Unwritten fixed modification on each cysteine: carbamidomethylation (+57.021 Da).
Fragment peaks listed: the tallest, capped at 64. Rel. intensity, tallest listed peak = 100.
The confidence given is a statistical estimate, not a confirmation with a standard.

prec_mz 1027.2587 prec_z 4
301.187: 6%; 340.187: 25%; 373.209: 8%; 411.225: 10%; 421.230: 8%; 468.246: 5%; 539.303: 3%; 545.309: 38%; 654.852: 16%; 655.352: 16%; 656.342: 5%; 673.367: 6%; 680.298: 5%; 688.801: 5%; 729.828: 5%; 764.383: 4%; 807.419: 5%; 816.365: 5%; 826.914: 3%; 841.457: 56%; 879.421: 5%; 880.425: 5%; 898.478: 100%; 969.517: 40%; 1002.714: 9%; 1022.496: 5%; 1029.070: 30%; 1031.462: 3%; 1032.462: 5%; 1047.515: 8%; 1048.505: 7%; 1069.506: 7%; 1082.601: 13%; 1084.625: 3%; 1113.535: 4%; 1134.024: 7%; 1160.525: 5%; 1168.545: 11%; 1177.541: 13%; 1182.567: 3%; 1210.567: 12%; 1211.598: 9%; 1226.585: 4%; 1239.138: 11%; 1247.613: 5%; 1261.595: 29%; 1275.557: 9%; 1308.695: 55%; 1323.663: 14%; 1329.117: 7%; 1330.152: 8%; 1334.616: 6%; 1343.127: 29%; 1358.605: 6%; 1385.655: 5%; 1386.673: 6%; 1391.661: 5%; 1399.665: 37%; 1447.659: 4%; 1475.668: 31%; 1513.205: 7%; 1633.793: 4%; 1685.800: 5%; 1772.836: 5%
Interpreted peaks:
301.187	y3 +GPK
545.309	y5 +PF
673.367	y6 +Q
841.457	y8 +PA
421.230	y8(2+)
898.478	y9 +G
969.517	y10 +A
1082.601	y11 +L
1308.695	y13 +PE
654.852	y13(2+)
1160.525	b10
1275.557	b11 +D
688.801	b12(2+) +T
1475.668	b13 +V
1685.800	b15 +PL
1772.836	b16 +S
1069.506	b19(2+) +HLD
1134.024	b20(2+) +E
1177.541	b21(2+) +S
1261.595	b23(2+) +PA
1343.127	b24(2+) +Y
1399.665	b25(2+) +L
656.342	y6-17
729.828	b13-17(2+)
1168.545	b21-18(2+)
1334.616	b24-17(2+)
340.187	LPE internal
411.225	PELA internal
468.246	PELAG internal
655.352	y13(2+) M+1
Top candidate: AEFDRPVSEEDTVPLSHLDESPAYLPELAGPAQPFGPK
Probability correct: 0.99
Modifications: none
Formula: C185H277N45O61
Calculated mass: 4104.9957 Da
Error: +2.4 ppm
Explained intensity: 73%
Bond coverage: 19 of 37
Protein: ETS translocation variant 4 (ETV4, P43268)
Protein positions: 442-479

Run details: The sample derives from Homo sapiens. Experimental condition: strain: U2OS; treatment: hydroxyurea; time: 24 h; extract: His10-SUMO-2 conjugate purification (denaturing). Protease: trypsin. Which fragmentation method? HCD.